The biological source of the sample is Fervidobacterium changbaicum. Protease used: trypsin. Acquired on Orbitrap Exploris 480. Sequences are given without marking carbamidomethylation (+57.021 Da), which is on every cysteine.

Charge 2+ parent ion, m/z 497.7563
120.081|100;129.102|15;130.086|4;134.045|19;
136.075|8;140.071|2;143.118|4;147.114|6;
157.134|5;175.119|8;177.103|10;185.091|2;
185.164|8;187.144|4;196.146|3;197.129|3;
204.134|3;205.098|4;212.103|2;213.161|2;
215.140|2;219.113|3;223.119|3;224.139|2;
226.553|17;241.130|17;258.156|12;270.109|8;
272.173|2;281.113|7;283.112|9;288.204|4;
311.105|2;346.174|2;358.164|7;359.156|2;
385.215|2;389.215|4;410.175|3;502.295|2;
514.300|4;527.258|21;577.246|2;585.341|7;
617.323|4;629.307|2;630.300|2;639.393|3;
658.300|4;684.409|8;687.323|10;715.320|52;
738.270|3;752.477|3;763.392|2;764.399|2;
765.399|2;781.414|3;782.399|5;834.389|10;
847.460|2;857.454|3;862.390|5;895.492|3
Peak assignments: 175.12 y1, 288.20 y2, 514.30 y4, 585.34 y5, 684.41 y6, 847.46 y7, 311.11 b2, 410.18 b3, 346.17 b3-CH4SO, 283.11 a2, 136.08 Y immonium
Interpretation: M[Oxidation]YVAPELR [90%]
Molecular formula: C44H71N11O13S; Intensity explained: 12%; Backbone bonds with an ion: 6 of 7; From protein: Ribosome-binding factor A (rbfA, A0ABX5QU89); Protein positions: 88-95; Taxon: Fervidobacterium changbaicum; Precursor neutral mass: 993.498 Da; Residues the ladder does not order: P5-E6